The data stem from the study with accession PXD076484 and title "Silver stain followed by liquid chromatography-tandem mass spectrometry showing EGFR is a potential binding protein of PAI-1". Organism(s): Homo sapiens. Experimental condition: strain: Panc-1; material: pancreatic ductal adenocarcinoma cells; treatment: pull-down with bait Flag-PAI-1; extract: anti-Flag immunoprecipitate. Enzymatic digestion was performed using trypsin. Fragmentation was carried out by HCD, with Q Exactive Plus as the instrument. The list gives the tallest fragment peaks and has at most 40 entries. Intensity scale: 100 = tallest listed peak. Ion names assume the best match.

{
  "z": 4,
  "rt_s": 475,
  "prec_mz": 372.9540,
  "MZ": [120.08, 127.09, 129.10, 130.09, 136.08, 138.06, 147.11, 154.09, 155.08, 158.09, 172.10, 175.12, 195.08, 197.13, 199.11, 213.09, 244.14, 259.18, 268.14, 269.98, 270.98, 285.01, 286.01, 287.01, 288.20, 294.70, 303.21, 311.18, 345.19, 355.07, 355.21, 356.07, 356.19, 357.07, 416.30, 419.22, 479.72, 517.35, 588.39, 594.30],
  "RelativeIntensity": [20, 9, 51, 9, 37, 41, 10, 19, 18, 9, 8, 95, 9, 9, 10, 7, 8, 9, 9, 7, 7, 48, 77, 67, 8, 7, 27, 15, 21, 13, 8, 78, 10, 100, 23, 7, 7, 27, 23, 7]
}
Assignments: 155.08 (b2-CH4SO), 158.09 (y1-NH3), 175.12 (y1), 259.18 (y4^2+), 294.70 (y5^2+), 303.21 (y2), 416.30 (y3), 517.35 (y4), 588.39 (y5)
Possible sequences:
1) AM(+15.99)QRPETAATLKR | 90%
Modifications: oxidation on M2; Elemental formula: C61H109N21O20S; Share of listed intensity explained: 24%; Organism: Homo sapiens; Measured neutral mass: 1487.787 Da